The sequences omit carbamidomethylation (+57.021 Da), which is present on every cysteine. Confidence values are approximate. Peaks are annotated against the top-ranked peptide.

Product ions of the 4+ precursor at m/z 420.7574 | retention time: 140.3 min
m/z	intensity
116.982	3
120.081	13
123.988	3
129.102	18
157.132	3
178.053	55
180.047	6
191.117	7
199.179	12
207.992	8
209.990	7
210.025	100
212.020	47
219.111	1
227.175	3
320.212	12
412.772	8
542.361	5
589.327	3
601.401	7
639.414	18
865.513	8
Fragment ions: 129.102 y1-H2O, 639.414 y6, 120.081 immonium F, 320.212 y6 2+, 199.179 a2, 865.513 y8, 542.361 y5, 227.175 b2
Candidates, best first:
1. LLAFLKEPEPPKGLK (confidence 90%)
Modified residues: none; Monoisotopic mass: 1679.0022 Da; Precursor error: -1.0 ppm; Matched intensity: 26%; Protein: 3-octaprenyl-4-hydroxybenzoate carboxy-lyase (ubiD, Q88CG8); Order taken from the database: A3-E7, P8-E9, P11-K15

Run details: In terms of species, the sample is from Pseudomonas putida KT2440. The enzyme used for digestion was trypsin. These spectra were measured on LTQ Orbitrap XL.